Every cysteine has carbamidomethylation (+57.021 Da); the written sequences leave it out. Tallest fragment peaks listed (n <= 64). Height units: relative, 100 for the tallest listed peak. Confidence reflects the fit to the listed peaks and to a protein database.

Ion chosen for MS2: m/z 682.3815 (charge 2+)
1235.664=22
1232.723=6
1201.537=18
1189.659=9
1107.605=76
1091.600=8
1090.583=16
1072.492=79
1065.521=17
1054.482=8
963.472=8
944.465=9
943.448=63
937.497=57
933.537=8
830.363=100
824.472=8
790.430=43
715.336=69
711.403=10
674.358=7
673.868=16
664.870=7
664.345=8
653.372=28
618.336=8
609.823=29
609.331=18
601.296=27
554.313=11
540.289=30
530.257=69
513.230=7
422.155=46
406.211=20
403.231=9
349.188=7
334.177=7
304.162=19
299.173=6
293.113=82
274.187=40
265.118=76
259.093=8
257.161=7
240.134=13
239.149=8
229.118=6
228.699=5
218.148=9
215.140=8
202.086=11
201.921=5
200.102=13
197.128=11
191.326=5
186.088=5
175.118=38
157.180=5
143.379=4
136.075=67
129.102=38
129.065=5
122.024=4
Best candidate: KQGIFHIHEVR [firm]
Modifications: none; Molecular formula: C62H98N20O15; Calculated monoisotopic mass: 1362.7521 Da; Precursor error: -2.6 ppm; Matched intensity: 34%; Bond coverage: 9 of 10; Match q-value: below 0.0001; Protein: Acyl-coenzyme A thioesterase 9, mitochondrial (ACOT9, Q9Y305); Protein positions: 31-41; Measured neutral mass: 1362.748 Da; Stretches of unproven order: G3-I4
Fragment matches:
1235.664=22 y10
1232.723=6 unknown
1201.537=18 unknown
1189.659=9 b10
1107.605=76 y9
1091.600=8 unknown
1090.583=16 b9
1072.492=79 unknown
1065.521=17 unknown
1054.482=8 unknown
963.472=8 unknown
944.465=9 unknown
943.448=63 unknown
937.497=57 y7
933.537=8 unknown
830.363=100 unknown
824.472=8 b7
790.430=43 y6
715.336=69 unknown
711.403=10 b6
674.358=7 unknown
673.868=16 precursor-NH3++
664.870=7 unknown
664.345=8 unknown
653.372=28 y5
618.336=8 y10++
609.823=29 y10-NH3++
609.331=18 y10-H2O++
601.296=27 unknown
554.313=11 y9++
540.289=30 y4
530.257=69 unknown
513.230=7 unknown
422.155=46 unknown
406.211=20 unknown
403.231=9 y3
349.188=7 unknown
334.177=7 unknown
304.162=19 unknown
299.173=6 int QGI
293.113=82 unknown
274.187=40 y2
265.118=76 unknown
259.093=8 unknown
257.161=7 b2
240.134=13 b2-NH3
239.149=8 b2-H2O
229.118=6 unknown
228.699=5 unknown
218.148=9 unknown
215.140=8 unknown
202.086=11 unknown
201.921=5 unknown
200.102=13 unknown
197.128=11 unknown
191.326=5 unknown
186.088=5 unknown
175.118=38 y1
157.180=5 unknown
143.379=4 unknown
136.075=67 unknown
129.102=38 unknown
129.065=5 unknown
122.024=4 unknown

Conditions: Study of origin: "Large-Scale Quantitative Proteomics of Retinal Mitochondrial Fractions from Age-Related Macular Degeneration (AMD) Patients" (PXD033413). Organism(s): Homo sapiens. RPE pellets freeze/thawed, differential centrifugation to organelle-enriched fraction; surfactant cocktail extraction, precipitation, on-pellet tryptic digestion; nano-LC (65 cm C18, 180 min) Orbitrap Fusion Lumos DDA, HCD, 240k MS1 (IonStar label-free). Cleaved with trypsin. Run on Orbitrap Fusion Lumos.